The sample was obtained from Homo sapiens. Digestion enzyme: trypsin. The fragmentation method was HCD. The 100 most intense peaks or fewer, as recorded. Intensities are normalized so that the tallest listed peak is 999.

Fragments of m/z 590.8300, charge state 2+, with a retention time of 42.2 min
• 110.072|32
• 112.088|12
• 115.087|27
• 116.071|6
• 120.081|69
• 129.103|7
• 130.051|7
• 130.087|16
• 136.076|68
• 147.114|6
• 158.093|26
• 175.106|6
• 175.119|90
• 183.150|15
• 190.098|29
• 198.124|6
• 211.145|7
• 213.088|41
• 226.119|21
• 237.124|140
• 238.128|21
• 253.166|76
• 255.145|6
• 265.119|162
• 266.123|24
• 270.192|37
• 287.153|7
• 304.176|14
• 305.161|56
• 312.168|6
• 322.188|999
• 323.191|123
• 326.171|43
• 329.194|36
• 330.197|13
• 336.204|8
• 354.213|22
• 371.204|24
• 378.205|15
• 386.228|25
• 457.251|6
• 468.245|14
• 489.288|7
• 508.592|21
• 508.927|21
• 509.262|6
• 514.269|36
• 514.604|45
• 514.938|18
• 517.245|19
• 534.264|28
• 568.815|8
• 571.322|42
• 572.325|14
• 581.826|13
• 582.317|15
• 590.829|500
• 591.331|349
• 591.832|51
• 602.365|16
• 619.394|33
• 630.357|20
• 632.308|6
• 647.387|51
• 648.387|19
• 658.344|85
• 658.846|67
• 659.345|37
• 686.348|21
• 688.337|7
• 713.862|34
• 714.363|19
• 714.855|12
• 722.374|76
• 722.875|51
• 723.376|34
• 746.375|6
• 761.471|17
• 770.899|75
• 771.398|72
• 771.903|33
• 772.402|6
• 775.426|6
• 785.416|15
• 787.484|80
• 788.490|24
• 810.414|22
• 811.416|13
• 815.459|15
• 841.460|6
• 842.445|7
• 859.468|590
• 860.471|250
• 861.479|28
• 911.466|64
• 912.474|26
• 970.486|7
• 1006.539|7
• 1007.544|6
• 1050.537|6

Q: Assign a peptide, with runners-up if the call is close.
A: LRTYLPDFR, 99%

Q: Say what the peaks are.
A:
175.119 y1 +R
322.188 y2 +F
534.264 y4 +PD
810.414 y6 +YL
911.466 y7 +T
270.192 b2 +LR
647.387 b5 +TYL
859.468 b7 +PD
1006.539 b8 +F
158.093 y1-NH3
304.176 y2-H2O
305.161 y2-NH3
517.245 y4-NH3
1050.537 y8-NH3
253.166 b2-NH3
354.213 b3-NH3
630.357 b5-NH3
841.460 b7-H2O
842.445 b7-NH3
619.394 a5
581.826 precursor-H2O++
582.317 precursor-NH3++
590.829 precursor++
183.150 LP-CO internal
211.145 LP internal
213.088 PD internal
237.124 TY-CO internal
265.119 TY internal
326.171 LPD internal
378.205 TYL internal
112.088 imm. R-NH3
120.081 imm. F
136.076 imm. Y
238.128 TY-CO internal 13C
266.123 TY internal 13C
323.191 y2 13C
591.331 precursor++ 13C
591.832 precursor++ 13C2
648.387 b5 13C
811.416 y6 13C
860.471 b7 13C
861.479 b7 13C2
912.474 y7 13C
1007.544 b8 13C

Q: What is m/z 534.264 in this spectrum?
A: Assignment for m/z 534.264: y4, i.e. the last 4 residues (PDFR), charge 1+.

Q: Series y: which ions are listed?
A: y1, y2, y4, y6 and y7.

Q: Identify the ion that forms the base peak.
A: That peak, m/z 322.188, is y2: the last 2 residues (FR), charge 1+.